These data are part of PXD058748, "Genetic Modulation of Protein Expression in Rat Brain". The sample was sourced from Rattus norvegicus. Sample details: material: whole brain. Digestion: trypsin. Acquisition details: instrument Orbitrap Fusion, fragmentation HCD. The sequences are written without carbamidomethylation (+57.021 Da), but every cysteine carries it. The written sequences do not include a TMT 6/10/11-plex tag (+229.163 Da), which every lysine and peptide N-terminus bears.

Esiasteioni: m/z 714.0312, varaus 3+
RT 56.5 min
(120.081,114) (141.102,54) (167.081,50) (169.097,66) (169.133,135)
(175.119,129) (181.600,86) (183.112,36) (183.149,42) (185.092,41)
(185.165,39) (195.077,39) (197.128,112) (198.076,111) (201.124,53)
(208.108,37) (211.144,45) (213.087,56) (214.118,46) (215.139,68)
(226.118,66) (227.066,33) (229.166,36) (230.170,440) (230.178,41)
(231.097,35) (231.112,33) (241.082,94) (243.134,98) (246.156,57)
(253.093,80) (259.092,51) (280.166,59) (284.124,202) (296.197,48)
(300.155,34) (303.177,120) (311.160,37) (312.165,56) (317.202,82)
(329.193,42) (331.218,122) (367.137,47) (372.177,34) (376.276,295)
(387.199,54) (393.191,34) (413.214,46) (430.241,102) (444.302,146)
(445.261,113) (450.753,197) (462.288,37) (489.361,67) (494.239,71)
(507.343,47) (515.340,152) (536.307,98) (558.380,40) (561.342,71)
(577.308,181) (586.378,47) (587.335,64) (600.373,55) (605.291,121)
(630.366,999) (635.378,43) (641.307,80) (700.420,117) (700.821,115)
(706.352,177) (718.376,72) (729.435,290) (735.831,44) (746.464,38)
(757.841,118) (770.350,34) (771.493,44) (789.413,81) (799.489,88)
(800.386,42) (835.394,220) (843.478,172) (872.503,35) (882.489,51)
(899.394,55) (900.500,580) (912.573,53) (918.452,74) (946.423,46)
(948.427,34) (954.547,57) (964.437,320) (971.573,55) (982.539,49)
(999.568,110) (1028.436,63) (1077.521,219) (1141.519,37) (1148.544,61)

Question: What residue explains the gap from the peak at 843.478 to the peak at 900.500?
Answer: The gap amounts to 57.022; the matching residue is glycine (G) at residue mass 57.021.

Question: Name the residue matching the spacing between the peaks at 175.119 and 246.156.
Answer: It works out to 71.037, which fits alanine (A) (residue mass 71.037).

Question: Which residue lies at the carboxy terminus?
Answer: It is arginine (R).

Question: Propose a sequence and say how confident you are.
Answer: TLADVNGVIEEEFTM(+15.99)AR, 0.99

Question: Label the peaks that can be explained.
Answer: 175.119 [y_1 +R], 246.156 [y_2 +A], 393.191 [y_3 +M(+15.99)], 494.239 [y_4 +T], 641.307 [y_5 +F], 770.350 [y_6 +E], 899.394 [y_7 +E], 1028.436 [y_8 +E], 1141.519 [y_9 +I], 331.218 [b_1 +T], 444.302 [b_2 +L], 515.340 [b_3 +A], 630.366 [b_4 +D], 729.435 [b_5 +V], 843.478 [b_6 +N], 900.500 [b_7 +G], 999.568 [b_8 +V], 329.193 [y_3-CH4SO], 430.241 [y_4-CH4SO], 577.308 [y_5-CH4SO], 706.352 [y_6-CH4SO], 835.394 [y_7-CH4SO], 964.437 [y_8-CH4SO], 1077.521 [y_9-CH4SO], 882.489 [b_7-H2O], 982.539 [b_8-NH3], 872.503 [a_7], 971.573 [a_8], 300.155 [internal LAD], 372.177 [internal IEE], 120.081 [immonium F], 230.170 [tag ion]

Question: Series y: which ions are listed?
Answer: y1, y2, y3, y4, y5, y6, y7, y8 and y9.